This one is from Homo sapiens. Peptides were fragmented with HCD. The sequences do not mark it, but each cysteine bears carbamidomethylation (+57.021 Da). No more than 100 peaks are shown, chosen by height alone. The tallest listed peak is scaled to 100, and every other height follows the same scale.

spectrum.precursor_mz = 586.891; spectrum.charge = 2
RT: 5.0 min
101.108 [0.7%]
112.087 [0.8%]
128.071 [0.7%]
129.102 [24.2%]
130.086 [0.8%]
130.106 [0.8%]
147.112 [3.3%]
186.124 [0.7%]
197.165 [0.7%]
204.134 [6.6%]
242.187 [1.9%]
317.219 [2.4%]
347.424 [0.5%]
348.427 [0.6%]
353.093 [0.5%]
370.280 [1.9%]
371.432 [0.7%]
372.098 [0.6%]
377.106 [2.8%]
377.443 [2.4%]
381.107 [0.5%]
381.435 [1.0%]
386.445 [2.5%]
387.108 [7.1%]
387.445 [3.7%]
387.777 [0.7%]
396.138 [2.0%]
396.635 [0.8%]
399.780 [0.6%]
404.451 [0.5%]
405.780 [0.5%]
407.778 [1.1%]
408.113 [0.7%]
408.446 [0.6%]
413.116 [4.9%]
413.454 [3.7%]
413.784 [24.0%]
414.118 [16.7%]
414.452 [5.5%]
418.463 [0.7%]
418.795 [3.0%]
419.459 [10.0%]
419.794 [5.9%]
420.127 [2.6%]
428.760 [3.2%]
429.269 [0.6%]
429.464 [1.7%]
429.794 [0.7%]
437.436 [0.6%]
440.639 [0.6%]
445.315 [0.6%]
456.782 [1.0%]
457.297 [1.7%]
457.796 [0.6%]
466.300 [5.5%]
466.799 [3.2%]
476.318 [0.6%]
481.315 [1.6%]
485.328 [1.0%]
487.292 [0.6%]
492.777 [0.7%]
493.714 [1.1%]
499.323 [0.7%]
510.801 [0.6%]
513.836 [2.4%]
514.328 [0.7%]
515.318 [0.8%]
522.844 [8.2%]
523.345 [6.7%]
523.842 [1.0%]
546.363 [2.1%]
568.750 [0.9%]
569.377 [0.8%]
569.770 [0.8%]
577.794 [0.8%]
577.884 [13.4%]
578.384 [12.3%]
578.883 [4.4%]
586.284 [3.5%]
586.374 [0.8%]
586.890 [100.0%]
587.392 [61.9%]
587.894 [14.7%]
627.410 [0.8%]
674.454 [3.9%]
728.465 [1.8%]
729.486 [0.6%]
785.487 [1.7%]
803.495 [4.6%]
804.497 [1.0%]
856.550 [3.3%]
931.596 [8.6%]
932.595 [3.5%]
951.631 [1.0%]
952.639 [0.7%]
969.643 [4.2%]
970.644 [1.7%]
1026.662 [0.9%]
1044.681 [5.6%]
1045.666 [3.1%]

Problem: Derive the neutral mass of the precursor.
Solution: 1171.767 Da. Working: subtract the proton mass 1.00728 from the m/z, then multiply by 2.

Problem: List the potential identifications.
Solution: KLKEKTKIGK (very strong, 99%)

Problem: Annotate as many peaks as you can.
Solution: 147.112 -> y1 | 204.134 -> y2 | 317.219 -> y3 | 445.315 -> y4 | 546.363 -> y5 | 674.454 -> y6 | 803.495 -> y7 | 931.596 -> y8 | 466.300 -> y8^2+ | 1044.681 -> y9 | 522.844 -> y9^2+ | 242.187 -> b2 | 370.280 -> b3 | 499.323 -> b4 | 627.410 -> b5 | 728.465 -> b6 | 856.550 -> b7 | 969.643 -> b8 | 485.328 -> b8^2+ | 1026.662 -> b9 | 513.836 -> b9^2+ | 129.102 -> y1-H2O | 130.086 -> y1-NH3 | 186.124 -> y2-H2O | 785.487 -> y7-H2O | 457.297 -> y8-H2O^2+ | 514.328 -> y9-NH3^2+ | 481.315 -> b4-H2O | 951.631 -> b8-H2O | 476.318 -> b8-H2O^2+ | 101.108 -> a1 | 577.884 -> p-H2O^2+ | 586.890 -> p^2+ | 130.106 -> y1-H2O 13C | 457.796 -> y8-H2O^2+ 13C | 466.799 -> y8^2+ 13C | 523.345 -> y9^2+ 13C | 523.842 -> y9^2+ 13C2 | 578.384 -> p-H2O^2+ 13C | 578.883 -> p-H2O^2+ 13C2 | 587.392 -> p^2+ 13C | 587.894 -> p^2+ 13C2 | 804.497 -> y7 13C | 932.595 -> y8 13C | 952.639 -> b8-H2O 13C | 970.644 -> b8 13C